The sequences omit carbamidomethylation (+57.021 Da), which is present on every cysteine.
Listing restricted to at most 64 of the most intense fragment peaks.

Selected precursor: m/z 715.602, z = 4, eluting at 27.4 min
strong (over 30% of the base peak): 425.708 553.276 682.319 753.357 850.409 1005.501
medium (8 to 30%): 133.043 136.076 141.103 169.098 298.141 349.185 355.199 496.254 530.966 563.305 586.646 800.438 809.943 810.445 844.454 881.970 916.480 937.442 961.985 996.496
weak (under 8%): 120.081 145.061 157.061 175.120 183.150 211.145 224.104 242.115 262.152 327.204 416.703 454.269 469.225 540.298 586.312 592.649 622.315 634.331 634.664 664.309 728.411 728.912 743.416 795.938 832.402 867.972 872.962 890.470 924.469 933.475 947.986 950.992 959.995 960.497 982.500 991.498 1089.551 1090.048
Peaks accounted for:
y1 +R	175.12
y2 +S	262.15
y3 +S	349.19
y4 +F	496.25
y5 +G	553.28
y6 +E	682.32
y7 +A	753.36
y8 +P	850.41
y8^2	425.71
y9 +S	937.44
y9^2	469.23
b2 +GS	145.06
b3 +P	242.12
b4 +L	355.20
b5 +V	454.27
b14^2	743.42
b16^2 +GG	800.44
b17^2 +Y	881.97
b18^2 +C	961.99
b19^2 +S	1005.50
b21^2 +PA	1089.55
y6-18	664.31
y8-18	832.40
y8-18^2	416.70
b3-18	224.10
b17-18^2	872.96
b19-18^2	996.50
a4	327.20
int. PA-28	141.10
int. PA	169.10
int. PL-28	183.15
int. PL	211.15
int. PAE	298.14
immonium F	120.08
immonium C(cam)	133.04
immonium Y	136.08
b21^2 isotope	1090.05
Leading candidate: GSPLVGDRKPLHLDGGYCSPAEGFSSR (secure)
PTMs: only the fixed ones | Elemental formula: C123H191N37O40S | Calculated monoisotopic mass: 2858.3770 Da | Explained intensity: 79% | Bonds covered: 16 of 26 | Protein: Histone-lysine N-methyltransferase SETD5 (SETD5, Q9C0A6) | Position in protein: 1002-1028 | Organism: Homo sapiens | Neutral mass: 2858.379 Da | Residues the ladder does not order: G1-S2, G6-D14

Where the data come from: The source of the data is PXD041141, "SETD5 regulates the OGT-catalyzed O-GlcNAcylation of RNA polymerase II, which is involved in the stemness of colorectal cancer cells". Taxon: Homo sapiens. The study asks how SETD5 drives stemness of colorectal cancer cells and whether it mediates OGT-catalyzed O-GlcNAcylation of RNA polymerase II. For mass spectrometry, Flag-tagged SETD5 was expressed in HEK293T cells together with OGT under OGA inhibitor (Thiamet-G) treatment, immunoprecipitated, and gel-digested to map its O-GlcNAcylation sites. Proteins were proteolysed with trypsin. Which instrument and fragmentation? Orbitrap Fusion Lumos and HCD.